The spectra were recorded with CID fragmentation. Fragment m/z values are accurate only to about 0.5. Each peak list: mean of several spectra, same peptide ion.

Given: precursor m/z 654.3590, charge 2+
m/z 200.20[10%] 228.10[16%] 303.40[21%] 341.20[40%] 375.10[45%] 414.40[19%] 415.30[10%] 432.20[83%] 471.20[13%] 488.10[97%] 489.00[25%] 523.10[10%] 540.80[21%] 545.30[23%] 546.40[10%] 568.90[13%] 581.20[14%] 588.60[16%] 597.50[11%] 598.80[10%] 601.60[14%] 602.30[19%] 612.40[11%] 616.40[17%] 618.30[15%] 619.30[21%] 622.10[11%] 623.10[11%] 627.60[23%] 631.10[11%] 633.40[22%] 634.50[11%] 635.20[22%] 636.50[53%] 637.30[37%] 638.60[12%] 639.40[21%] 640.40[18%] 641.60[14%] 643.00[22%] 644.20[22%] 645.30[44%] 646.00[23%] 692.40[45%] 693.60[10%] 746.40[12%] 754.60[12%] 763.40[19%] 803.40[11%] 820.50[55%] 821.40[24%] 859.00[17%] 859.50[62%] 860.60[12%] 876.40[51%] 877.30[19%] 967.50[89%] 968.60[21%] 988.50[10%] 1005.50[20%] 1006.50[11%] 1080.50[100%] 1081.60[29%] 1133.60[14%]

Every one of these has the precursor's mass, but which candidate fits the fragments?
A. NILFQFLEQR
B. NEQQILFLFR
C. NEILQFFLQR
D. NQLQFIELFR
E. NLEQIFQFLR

A, NILFQFLEQR.

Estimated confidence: near certain
Assignments: y2+ at 303.40, y3+ at 432.20, y4+ at 545.30, y5+ at 692.40, y6+ at 820.50, y7+ at 967.50, y8+ at 1080.50, y8++ at 540.80, y9++ at 597.50, b2+ at 228.10, b3+ at 341.20, b4+ at 488.10, b5+ at 616.40, b6+ at 763.40, b7+ at 876.40, b8+ at 1005.50, b9+ at 1133.60, y6-NH3+ at 803.40, b4-NH3+ at 471.20, b6-NH3+ at 746.40, b7-NH3+ at 859.50, b8-NH3+ at 988.50, a2+ at 200.20, parent-H2O++ at 645.30, b4+ iso1 at 489.00, y4+ iso1 at 546.40, y5+ iso1 at 693.60, y6+ iso1 at 821.40, b7-NH3+ iso1 at 860.60, b7+ iso1 at 877.30, y7+ iso1 at 968.60, b8+ iso1 at 1006.50, y8+ iso1 at 1081.60